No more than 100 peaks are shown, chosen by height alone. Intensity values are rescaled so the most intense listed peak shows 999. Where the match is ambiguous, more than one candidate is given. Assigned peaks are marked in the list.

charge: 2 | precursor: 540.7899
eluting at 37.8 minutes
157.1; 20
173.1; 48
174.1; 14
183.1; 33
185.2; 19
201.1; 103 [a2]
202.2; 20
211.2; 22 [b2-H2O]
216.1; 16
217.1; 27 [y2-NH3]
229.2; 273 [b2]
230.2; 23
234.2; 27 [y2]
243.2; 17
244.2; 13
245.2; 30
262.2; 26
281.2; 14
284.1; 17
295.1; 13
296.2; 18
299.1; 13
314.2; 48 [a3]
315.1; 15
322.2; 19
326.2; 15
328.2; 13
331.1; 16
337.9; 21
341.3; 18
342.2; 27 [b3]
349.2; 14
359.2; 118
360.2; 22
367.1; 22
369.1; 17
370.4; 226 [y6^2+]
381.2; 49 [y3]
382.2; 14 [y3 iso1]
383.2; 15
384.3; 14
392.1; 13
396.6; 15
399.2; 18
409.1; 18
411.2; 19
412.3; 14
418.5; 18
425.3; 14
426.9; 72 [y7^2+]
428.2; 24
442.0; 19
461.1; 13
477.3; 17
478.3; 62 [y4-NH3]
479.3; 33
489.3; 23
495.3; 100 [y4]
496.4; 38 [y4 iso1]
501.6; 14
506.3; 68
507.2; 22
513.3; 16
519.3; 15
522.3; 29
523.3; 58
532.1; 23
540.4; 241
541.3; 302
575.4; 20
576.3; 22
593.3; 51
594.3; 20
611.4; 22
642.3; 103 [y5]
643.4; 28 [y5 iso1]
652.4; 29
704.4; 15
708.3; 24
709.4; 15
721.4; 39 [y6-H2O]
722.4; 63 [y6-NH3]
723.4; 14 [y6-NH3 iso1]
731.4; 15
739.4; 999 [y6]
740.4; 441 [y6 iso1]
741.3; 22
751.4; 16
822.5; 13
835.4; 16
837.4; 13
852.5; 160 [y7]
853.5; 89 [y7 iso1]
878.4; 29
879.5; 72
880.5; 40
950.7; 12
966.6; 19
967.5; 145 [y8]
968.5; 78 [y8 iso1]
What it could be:
  IDIPFNFSK - 99%
Chemical formula: C52H77N11O14
Mass error: +0.1 ppm
Explained intensity: 59%
Stretches of unproven order: S8-K9

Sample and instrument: Experimental condition: organism: enrichment culture (Acetobacterium wieringae and Comamonas sp.); material: cells; medium: H2/bicarbonate minimal medium; treatment: no isoprene; time: 10 days. Digestion enzyme: trypsin. Run on Orbitrap Fusion Lumos, fragmented with HCD. Fragment m/z values are accurate only to about 0.5.